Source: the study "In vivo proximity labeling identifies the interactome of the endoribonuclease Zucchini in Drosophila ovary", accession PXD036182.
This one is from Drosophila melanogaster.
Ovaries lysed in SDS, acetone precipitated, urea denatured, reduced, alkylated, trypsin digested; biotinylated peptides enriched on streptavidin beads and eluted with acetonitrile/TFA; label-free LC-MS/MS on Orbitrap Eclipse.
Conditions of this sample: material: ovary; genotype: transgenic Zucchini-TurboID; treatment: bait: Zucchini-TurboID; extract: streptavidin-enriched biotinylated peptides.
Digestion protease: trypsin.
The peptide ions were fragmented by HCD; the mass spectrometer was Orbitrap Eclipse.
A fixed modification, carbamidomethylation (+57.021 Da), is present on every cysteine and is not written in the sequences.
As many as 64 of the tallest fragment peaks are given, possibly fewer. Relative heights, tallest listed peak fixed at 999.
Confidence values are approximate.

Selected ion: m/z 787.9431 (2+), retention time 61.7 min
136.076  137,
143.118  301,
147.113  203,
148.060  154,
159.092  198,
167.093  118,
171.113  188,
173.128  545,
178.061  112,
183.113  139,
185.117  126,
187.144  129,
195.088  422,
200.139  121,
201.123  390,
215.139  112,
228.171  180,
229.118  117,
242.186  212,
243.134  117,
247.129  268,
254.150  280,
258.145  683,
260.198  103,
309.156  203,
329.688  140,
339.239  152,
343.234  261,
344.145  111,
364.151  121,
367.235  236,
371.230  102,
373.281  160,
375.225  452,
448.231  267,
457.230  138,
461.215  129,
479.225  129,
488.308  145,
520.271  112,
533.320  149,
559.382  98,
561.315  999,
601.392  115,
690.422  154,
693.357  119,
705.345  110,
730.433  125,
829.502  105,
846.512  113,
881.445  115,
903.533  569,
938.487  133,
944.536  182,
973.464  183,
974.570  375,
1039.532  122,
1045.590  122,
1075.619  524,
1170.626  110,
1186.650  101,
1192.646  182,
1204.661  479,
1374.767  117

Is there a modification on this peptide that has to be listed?
No, there is none to report.

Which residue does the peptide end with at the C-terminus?
Lysine (K).

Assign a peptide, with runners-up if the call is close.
{"SLGIETAGGVMSVLIK": "99%"}

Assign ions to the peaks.
y1 at 147.113; a2 at 173.128; b2-H2O at 183.113; b2 at 201.123; y2-H2O at 242.186; b3 at 258.145; y2 at 260.198; a4 at 343.234; b4 at 371.230; y3 at 373.281; y5 at 559.382; y6 at 690.422; y8 at 846.512; y9 at 903.533; y10 at 974.570; y11 at 1075.619; y12-H2O at 1186.650; y12 at 1204.661; y14 at 1374.767